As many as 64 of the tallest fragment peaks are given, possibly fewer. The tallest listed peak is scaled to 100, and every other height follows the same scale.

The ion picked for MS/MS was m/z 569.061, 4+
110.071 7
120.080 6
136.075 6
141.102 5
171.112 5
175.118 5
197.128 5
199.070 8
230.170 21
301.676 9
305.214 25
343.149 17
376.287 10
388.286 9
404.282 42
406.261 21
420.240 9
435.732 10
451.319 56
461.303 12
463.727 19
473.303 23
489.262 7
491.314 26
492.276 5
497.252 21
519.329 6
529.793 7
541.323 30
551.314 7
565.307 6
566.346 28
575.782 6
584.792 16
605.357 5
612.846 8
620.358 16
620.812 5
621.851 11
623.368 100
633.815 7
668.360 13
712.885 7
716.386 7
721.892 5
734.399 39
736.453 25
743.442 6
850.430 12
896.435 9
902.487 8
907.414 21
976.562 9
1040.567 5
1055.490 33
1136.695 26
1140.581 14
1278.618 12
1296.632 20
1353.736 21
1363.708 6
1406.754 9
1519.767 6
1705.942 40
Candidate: unknown

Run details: Biological source: Mus musculus. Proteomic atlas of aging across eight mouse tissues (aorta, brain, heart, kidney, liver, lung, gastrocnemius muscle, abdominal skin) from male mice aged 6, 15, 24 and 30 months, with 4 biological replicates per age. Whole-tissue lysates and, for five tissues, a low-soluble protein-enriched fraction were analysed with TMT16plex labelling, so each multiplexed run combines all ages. Sample conditions: strain: C57BL/6J; genotype: wild type; mixed in run: ages 6, 15, 24 and 30 months. Enzymatic digestion was performed using trypsin. Tandem mass spectra were obtained on Orbitrap Fusion Lumos.